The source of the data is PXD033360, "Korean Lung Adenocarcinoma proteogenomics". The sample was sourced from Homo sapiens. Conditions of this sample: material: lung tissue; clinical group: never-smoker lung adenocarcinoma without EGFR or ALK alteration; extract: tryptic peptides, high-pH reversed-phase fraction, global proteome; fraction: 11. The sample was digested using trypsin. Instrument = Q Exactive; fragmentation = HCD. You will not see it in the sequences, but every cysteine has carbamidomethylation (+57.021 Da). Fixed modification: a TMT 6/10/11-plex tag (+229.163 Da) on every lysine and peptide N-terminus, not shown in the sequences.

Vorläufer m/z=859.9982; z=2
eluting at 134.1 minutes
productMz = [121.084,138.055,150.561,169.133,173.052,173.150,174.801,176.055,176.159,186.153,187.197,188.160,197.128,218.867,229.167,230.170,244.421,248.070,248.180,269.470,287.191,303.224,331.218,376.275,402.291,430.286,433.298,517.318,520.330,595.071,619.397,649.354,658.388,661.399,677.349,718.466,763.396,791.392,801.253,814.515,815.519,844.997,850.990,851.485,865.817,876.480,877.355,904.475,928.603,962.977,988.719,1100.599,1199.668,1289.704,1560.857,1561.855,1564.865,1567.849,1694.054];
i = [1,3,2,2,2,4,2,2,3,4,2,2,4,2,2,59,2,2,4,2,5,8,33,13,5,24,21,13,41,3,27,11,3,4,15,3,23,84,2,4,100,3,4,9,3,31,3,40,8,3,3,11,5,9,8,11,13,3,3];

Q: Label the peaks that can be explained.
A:
169.133: int. PV-CO
197.128: int. PV
230.170: whole tag
248.070: int. SC
303.224: a(1)
331.218: b(1)
376.275: y(1)
402.291: a(2)
430.286: b(2)
433.298: y(2)
517.318: b(3)
520.330: y(3)
619.397: y(4)
649.354: a(4)
677.349: b(4)
718.466: y(5)
763.396: a(5)
791.392: b(5)
815.519: y(6)
850.990: precursor-H2O++
851.485: precursor-NH3++
876.480: a(6)
904.475: b(6)
928.603: y(7)
1100.599: b(8)
1199.668: b(9)
1289.704: y(10)

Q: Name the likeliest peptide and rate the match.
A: TVSCNIPVVSGK - very high, 99%